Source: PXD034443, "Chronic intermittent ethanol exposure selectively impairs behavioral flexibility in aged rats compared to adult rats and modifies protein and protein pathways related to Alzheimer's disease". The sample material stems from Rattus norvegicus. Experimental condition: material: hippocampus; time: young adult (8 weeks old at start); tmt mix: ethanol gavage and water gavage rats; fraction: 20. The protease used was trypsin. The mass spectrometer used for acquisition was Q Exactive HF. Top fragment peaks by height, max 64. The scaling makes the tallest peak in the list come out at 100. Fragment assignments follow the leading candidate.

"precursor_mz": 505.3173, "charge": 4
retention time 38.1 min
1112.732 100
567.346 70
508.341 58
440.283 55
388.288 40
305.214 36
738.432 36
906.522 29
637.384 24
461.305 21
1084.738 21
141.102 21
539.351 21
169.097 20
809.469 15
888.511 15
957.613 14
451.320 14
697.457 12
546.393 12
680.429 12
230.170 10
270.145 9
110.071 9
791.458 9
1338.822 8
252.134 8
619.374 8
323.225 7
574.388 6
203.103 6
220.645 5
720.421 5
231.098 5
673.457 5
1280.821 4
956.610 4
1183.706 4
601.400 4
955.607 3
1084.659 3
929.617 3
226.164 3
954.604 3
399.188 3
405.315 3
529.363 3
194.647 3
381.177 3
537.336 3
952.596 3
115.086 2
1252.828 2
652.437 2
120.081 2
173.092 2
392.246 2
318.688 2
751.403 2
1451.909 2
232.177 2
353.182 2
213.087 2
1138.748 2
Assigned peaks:
b4	1112.732
b2	567.346
y2	508.341
a1	440.283
intact tag	305.214
y4	738.432
y6	906.522
y3	637.384
a4	1084.738
internal PA-CO	141.102
a2	539.351
internal PA	169.097
y5	809.469
y6-H2O	888.511
y1	451.320
internal LK[+304.2071]	546.393
b3	680.429
internal PAT	270.145
y5-H2O	791.458
y7	1338.822
internal PAT-H2O	252.134
y3-H2O	619.374
internal TE-CO	203.103
y4-H2O	720.421
internal TE	231.098
b6	1280.821
internal K[+304.2071]PA	601.400
y1++	226.164
internal PATE	399.188
a6	1252.828
a3	652.437
internal AT	173.092
y8	1451.909
internal TE-H2O	213.087
Candidate: [+304.2071]-YVLK[+304.2071]PATEGK[+304.2071] (99%)
Formula: C75[13C]21H159N15[15N]6O24; Monoisotopic mass: 2017.2393 Da; Matched intensity: 78%; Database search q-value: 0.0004; Protein: ATPase family AAA domain-containing protein 3A (Atad3a, Q3KRE0); Taxon: Rattus norvegicus; Order not fixed by the main ion series: Y1-V2